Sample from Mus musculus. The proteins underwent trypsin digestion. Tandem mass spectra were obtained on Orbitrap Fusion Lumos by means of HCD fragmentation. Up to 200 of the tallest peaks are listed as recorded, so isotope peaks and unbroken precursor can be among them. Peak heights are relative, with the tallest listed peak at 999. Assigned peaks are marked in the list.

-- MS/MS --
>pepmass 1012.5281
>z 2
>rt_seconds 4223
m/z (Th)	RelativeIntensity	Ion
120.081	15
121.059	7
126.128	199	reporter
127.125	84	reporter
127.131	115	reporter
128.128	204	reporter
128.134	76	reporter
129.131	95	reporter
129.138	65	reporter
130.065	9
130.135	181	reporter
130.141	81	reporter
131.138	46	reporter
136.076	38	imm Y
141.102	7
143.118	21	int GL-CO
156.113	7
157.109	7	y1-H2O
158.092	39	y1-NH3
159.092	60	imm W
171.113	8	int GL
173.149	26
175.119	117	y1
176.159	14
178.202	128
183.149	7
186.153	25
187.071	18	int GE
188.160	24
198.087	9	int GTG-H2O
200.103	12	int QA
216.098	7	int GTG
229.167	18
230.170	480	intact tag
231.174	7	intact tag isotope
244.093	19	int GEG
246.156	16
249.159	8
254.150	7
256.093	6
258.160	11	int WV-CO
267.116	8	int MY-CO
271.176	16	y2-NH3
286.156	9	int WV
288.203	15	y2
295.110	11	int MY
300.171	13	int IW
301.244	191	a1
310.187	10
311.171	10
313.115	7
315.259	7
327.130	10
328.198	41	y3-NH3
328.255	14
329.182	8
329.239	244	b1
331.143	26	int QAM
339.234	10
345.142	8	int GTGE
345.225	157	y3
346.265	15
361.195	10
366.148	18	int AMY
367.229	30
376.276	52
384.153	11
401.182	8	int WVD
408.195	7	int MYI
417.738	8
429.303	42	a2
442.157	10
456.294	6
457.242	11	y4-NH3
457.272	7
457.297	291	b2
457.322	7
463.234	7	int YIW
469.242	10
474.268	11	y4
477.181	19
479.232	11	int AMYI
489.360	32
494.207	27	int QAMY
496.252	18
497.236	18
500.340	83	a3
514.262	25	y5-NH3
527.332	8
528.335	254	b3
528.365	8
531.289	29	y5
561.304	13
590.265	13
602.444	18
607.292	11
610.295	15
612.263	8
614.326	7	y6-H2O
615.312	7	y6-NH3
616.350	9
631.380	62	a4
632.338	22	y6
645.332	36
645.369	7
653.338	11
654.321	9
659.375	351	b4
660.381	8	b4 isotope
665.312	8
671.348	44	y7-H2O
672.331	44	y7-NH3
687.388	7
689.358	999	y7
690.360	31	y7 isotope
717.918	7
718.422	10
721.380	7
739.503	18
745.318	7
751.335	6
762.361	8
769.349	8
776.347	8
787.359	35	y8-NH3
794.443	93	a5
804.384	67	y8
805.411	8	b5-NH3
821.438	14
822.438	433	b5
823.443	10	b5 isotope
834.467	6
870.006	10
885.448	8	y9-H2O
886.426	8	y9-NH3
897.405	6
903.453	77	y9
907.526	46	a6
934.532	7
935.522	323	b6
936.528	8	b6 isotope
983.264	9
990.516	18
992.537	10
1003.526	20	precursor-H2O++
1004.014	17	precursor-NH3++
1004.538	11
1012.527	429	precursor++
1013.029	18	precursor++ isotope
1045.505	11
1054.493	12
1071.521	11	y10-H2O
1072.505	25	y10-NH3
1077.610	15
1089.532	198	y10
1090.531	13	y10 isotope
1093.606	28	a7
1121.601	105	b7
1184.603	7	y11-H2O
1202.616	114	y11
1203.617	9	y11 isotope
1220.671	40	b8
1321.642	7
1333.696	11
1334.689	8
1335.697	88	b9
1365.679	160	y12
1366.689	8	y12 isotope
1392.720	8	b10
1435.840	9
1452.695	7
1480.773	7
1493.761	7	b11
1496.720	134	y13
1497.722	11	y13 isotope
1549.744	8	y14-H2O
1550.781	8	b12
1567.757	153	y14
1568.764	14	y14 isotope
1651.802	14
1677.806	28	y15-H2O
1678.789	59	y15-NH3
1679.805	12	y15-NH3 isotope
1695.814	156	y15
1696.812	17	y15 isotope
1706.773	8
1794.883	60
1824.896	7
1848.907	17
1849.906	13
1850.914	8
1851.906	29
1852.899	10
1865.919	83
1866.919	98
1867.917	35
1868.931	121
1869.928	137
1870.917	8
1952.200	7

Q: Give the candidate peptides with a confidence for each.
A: [TMT6plex]-VQAMYIWVDGTGEGLR
Estimated confidence: almost certain

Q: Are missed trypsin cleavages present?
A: Count: 0.

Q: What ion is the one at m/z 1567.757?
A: Ion: y14. m/z: 1567.757. Corresponds to the last 14 residues (AMYIWVDGTGEGLR), charge 1+.

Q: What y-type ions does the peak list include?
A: y1, y2, y3, y4, y5, y6, y7, y8, y9, y10, y11, y12, y13, y14 and y15.